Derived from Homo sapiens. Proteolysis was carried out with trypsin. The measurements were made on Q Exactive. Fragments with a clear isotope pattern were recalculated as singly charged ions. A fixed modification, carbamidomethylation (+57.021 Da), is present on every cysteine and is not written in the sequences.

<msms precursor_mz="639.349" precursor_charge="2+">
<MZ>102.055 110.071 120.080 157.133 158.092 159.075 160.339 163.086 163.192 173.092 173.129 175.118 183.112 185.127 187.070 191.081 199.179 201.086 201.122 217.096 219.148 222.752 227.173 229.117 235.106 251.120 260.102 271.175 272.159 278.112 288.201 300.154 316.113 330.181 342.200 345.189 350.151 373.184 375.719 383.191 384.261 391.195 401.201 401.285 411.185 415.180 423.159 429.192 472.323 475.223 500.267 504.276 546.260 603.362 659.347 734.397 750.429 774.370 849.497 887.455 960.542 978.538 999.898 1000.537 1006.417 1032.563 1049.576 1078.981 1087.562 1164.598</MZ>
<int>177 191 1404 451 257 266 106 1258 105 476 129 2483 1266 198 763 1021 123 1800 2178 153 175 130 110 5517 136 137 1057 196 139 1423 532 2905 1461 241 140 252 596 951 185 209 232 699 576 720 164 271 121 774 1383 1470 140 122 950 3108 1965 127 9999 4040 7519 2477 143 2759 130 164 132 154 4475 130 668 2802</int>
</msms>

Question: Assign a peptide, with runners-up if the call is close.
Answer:
* LDAEVFMALLR (confidence 0.99)

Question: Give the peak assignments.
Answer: 750.429 y6; 849.497 y7; 229.117 b2; 1049.576 y9; 603.362 y5; 300.154 b3; 1164.598 y10; 978.538 y8; 175.118 y1; 201.122 a2; 201.086 AE internal; 316.113 DAE internal; 120.080 imm F; 472.323 y4; 429.192 b4; 187.070 DA internal; 401.285 y3; 350.151 FMA internal; 401.201 a4; 288.201 y2; 173.092 AE-CO internal; 157.133 AL-CO internal; 415.180 DAEV internal; 159.075 DA-CO internal; 158.092 y1-NH3; 384.261 y3-NH3; 185.127 AL internal; 271.175 y2-NH3; 375.719 y6²⁺; 102.055 imm E; 411.185 b4-H2O; 272.159 a3; 199.179 LL-CO internal; 227.173 LL internal

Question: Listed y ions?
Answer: y1, y2, y3, y4, y5, y6, y7, y8, y9 and y10.

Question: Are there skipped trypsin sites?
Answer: No missed sites.

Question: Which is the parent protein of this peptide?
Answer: Carabin (TBC1D10C, Q8IV04), residues 221 to 231.

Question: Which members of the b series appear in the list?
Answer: b2, b3 and b4.